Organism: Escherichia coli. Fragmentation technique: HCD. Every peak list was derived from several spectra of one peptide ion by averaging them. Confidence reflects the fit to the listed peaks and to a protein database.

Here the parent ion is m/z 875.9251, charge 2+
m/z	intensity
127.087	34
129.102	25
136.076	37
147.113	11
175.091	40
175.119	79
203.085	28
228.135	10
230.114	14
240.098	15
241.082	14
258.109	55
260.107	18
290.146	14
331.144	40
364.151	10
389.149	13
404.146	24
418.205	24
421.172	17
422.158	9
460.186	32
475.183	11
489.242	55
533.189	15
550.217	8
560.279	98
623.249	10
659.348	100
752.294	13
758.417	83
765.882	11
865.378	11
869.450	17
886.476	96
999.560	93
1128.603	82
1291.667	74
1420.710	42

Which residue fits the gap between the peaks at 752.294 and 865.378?
The peaks are 113.084 apart, matching leucine or isoleucine (L/I) with residue mass 113.084.

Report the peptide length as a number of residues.
15 residues in total.

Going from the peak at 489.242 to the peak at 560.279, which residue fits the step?
A residue mass of 71.037, that of alanine (A), matches the observed gap of 71.037.

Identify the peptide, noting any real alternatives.
1. AMQEYELQVVAAQDR	very strong, 99%

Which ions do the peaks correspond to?
m/z 175.119: y1
m/z 290.146: y2
m/z 418.205: y3
m/z 489.242: y4
m/z 560.279: y5
m/z 659.348: y6
m/z 758.417: y7
m/z 886.476: y8
m/z 999.560: y9
m/z 1128.603: y10
m/z 1291.667: y11
m/z 1420.710: y12
m/z 203.085: b2
m/z 331.144: b3
m/z 460.186: b4
m/z 623.249: b5
m/z 752.294: b6
m/z 865.378: b7
m/z 869.450: y8-NH3
m/z 765.882: y13-H2O²⁺
m/z 175.091: a2
m/z 228.135: int(QV)
m/z 230.114: int(QE-CO)
m/z 240.098: int(QE-H2O)
m/z 258.109: int(QE)
m/z 260.107: int(MQ)
m/z 389.149: int(MQE)
m/z 404.146: int(EYE-H2O)
m/z 421.172: int(QEY)
m/z 422.158: int(EYE)
m/z 550.217: int(QEYE)
m/z 136.076: immonium Y

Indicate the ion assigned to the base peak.
Assignment for m/z 659.348: y6, i.e. the last 6 residues (VAAQDR), charge 1+.

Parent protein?
Pyridoxal kinase PdxY (pdxY, P77150), residues 260 to 274.

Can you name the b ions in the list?
b2, b3, b4, b5, b6 and b7.